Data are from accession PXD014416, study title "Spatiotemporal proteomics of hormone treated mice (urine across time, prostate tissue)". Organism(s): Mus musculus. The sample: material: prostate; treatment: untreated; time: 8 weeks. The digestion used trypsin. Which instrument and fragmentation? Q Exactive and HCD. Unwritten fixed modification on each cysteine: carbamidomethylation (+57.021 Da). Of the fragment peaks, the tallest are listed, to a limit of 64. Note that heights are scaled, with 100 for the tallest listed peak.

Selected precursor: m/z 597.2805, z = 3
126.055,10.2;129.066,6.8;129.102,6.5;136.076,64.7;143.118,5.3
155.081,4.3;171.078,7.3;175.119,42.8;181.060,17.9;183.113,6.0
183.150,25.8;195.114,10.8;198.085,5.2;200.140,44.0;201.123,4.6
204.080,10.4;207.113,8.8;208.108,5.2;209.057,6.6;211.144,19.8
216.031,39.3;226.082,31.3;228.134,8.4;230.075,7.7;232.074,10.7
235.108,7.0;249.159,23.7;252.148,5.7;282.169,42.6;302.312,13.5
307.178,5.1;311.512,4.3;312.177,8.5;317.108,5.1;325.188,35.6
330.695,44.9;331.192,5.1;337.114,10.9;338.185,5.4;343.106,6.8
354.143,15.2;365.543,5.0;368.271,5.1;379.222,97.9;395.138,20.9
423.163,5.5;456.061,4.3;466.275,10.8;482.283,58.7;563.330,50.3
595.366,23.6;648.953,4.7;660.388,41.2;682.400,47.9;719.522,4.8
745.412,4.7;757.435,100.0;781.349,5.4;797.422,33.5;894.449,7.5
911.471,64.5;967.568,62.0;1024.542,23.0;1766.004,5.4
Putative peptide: ENQCAYINDSIGLHR
Assignment confidence: 99%
Also possible: nothing close
Mods: only the fixed ones | Monoisotopic mass: 1788.8213 Da | Error: -0.9 ppm | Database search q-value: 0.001 | Organism: Mus musculus | Observed mass: 1788.820 Da
Ion assignments:
175.119  y1
312.177  y2
482.283  y4
595.366  y5
682.400  y6
797.422  y7
911.471  y8
1024.542  y9
894.449  y8-NH3
226.082  b2-H2O
354.143  b3-H2O
317.108  int NDS
395.138  int CAY
136.076  imm Y
Looks chimeric with: NLPLPPPPPPR (2+), giving b2 228.134, b3 325.188, y4 466.275, y5 563.330, y7 757.435, y9 967.568